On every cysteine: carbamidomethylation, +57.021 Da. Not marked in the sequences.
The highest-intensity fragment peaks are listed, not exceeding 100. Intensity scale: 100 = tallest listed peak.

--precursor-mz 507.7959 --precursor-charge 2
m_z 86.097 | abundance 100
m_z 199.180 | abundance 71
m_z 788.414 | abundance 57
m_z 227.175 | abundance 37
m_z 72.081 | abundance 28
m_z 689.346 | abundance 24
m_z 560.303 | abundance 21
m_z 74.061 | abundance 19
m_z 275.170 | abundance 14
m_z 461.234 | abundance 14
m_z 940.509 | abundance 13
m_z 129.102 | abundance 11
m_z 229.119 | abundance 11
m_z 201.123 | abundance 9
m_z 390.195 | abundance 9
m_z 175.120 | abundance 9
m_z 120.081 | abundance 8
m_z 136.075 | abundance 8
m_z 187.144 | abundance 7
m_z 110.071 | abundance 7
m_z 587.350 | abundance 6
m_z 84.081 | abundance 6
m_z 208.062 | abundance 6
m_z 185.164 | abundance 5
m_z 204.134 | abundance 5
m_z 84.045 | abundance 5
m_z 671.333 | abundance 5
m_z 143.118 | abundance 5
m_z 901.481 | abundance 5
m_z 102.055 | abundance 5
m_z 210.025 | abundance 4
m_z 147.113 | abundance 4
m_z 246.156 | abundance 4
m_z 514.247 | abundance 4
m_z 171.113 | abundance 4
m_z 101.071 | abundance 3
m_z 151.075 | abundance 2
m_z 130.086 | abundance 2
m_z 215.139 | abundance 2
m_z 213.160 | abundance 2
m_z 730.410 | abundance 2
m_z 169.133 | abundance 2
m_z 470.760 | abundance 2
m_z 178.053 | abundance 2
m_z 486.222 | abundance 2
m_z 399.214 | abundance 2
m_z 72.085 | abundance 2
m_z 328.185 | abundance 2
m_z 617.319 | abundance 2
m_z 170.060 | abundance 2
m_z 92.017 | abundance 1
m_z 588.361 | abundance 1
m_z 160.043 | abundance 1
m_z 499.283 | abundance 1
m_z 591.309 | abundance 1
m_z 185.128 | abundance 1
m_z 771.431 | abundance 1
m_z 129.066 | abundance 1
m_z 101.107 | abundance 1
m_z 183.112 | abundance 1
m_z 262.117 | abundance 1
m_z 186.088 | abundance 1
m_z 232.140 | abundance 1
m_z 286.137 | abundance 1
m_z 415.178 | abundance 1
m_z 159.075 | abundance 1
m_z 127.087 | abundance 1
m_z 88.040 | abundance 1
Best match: LIVEVADAGK 99%
Modifications: none
Error: +1.5 ppm
Matched intensity: 78%
Bond coverage: 8 of 9
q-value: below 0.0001
Protein match: Lipoprotein (RAM_42140, A0A9R0P607)
Location: 99-108
Ion assignments: {"V immonium": 72.081, "E-18 immonium": 84.045, "K-17 immonium": 84.081, "L/I immonium": 86.097, "D immonium": 88.040, "internal AG-28": 101.071, "K immonium": 101.107, "E immonium": 102.055, "internal AG": 129.066, "y1-18": 129.102, "y1-17": 130.086, "internal VA-28": 143.118, "y1": 147.113, "internal VA": 171.113, "internal IV-28": 185.164, "a2": 199.180, "internal VE-28": 201.123, "y2": 204.134, "internal IV": 213.160, "b2": 227.175, "internal VE": 229.119, "y3": 275.170, "internal VAD": 286.137, "internal VEV": 328.185, "y4": 390.195, "internal EVAD": 415.178, "y5": 461.234, "parent-17^2": 499.283, "y6": 560.303, "y7-18": 671.333, "y7": 689.346, "y8": 788.414}

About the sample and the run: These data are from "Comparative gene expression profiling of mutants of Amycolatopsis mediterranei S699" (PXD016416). The sample comes from Amycolatopsis mediterranei S699. Recorded for this sample: material: cells. Digest: trypsin. The instrument was Q Exactive.